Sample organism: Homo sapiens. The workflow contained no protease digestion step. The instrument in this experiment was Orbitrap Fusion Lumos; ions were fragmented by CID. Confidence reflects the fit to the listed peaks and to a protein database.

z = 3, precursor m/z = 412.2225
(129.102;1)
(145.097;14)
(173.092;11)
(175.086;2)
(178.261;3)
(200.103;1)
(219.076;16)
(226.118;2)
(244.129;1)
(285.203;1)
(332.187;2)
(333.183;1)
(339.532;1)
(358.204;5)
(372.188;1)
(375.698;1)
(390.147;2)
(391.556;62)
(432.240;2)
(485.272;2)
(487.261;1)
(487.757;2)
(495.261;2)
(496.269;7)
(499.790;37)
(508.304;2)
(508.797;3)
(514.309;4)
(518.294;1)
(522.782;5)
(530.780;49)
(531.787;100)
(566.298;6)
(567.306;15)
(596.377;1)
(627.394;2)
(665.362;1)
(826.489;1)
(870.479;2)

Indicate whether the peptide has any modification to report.
None.

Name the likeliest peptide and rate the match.
TAAQISKRKCE (firm, 99%)

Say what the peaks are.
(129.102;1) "n/a"
(145.097;14) "a2"
(173.092;11) "b2"
(175.086;2) "n/a"
(178.261;3) "n/a"
(200.103;1) "int(AQ)"
(219.076;16) "n/a"
(226.118;2) "b3-18"
(244.129;1) "b3"
(285.203;1) "int(KR)"
(332.187;2) "y5^2+"
(333.183;1) "n/a"
(339.532;1) "n/a"
(358.204;5) "n/a"
(372.188;1) "b4"
(375.698;1) "y6^2+"
(390.147;2) "n/a"
(391.556;62) "n/a"
(432.240;2) "y7^2+"
(485.272;2) "b5"
(487.261;1) "y8-18^2+"
(487.757;2) "y8-17^2+"
(495.261;2) "n/a"
(496.269;7) "y8^2+"
(499.790;37) "n/a"
(508.304;2) "n/a"
(508.797;3) "n/a"
(514.309;4) "n/a"
(518.294;1) "n/a"
(522.782;5) "y9-18^2+"
(530.780;49) "n/a"
(531.787;100) "y9^2+"
(566.298;6) "n/a"
(567.306;15) "y10^2+"
(596.377;1) "n/a"
(627.394;2) "n/a"
(665.362;1) "n/a"
(826.489;1) "n/a"
(870.479;2) "n/a"

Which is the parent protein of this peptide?
HLA class I histocompatibility antigen, alpha chain G (HLA-G, P17693), residues 162 to 172.